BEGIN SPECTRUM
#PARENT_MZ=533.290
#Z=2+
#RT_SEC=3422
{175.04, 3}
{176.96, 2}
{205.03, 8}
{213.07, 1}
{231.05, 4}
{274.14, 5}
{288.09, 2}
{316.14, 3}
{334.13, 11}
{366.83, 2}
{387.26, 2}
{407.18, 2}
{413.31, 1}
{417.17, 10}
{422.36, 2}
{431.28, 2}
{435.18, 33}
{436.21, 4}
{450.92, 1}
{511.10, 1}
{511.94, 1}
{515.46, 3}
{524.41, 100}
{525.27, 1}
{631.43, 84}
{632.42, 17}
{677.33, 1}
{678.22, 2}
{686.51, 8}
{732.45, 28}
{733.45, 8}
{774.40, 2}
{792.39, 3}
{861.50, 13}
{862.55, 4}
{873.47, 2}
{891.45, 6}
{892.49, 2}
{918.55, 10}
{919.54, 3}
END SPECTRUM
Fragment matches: {"175.04": "y1 +R", "274.14": "y2 +V", "387.26": "y3 +L", "631.43": "y5 +PF", "732.45": "y6 +T", "861.50": "y7 +E", "431.28": "y7^2+", "918.55": "y8 +G", "205.03": "b2 +FG", "334.13": "b3 +E", "435.18": "b4 +T", "792.39": "b7 +PFL", "891.45": "b8 +V", "422.36": "y7-18^2+", "316.14": "b3-18", "417.17": "b4-18", "774.40": "b7-18", "873.47": "b8-18", "407.18": "a4", "524.41": "prec-18^2+", "436.21": "b4 13C", "632.42": "y5 13C", "733.45": "y6 13C", "862.55": "y7 13C", "892.49": "b8 13C", "919.54": "y8 13C"}
Best candidate: FGETPFLVR
Est. probability: 0.99
Also possible: -
Elemental formula: C51H76N12O13
Share of listed intensity explained: 92%
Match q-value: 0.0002
Protein: Cyclopropane-fatty-acyl-phospholipid synthase (cfa, Q18CS1)
Residues: 15-23
Taxon: Clostridioides difficile
Order not fixed by the main ion series: P5-F6

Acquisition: Sample: Clostridioides difficile 630. Conditions of this sample: strain: 630Δerm; material: cells; extract: cytosolic protein fraction; medium: brain heart infusion (BHI) complex medium; time: late exponential phase; internal standard: 15N-labelled cells grown on 15N-CDCM. Proteolysis: trypsin. The peptide ions were fragmented by CID; the mass spectrometer was LTQ Orbitrap Velos. The fragment scans are low resolution (about ±0.5 m/z).